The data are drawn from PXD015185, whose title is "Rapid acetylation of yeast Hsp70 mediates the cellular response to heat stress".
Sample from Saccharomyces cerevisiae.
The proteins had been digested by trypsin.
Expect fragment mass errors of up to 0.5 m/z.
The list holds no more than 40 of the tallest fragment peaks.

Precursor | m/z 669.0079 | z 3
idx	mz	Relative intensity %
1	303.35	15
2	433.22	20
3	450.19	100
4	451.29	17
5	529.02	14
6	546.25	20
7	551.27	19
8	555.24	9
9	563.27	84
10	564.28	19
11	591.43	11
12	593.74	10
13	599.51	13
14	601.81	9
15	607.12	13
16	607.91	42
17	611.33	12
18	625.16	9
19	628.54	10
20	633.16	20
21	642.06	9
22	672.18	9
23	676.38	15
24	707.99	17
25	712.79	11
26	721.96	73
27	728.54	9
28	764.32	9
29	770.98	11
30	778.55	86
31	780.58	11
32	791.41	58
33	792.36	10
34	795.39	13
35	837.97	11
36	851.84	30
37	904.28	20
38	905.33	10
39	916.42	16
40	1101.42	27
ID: VSHYVEESGLLDILM[+15.9949]QR [fairly high]
Modified residues: oxidation on M15; Calculated mass: 2003.9986 Da; Precursor mass error: +1.6 ppm; Protein's organism: Saccharomyces cerevisiae; Precursor neutral mass: 2004.002 Da; Residues the ladder does not order: V1-L10
Ions assigned:
y3	450.19
y3 isotope	451.29
y4-NH3	546.25
b10 2+	551.27
y4	563.27
y4 isotope	564.28
b11 2+	607.91
y5	676.38
b13 2+	721.96
b14 2+	778.55
y6	791.41
y6 isotope	792.36
b15 2+	851.84
b16 2+	916.42
b10	1101.42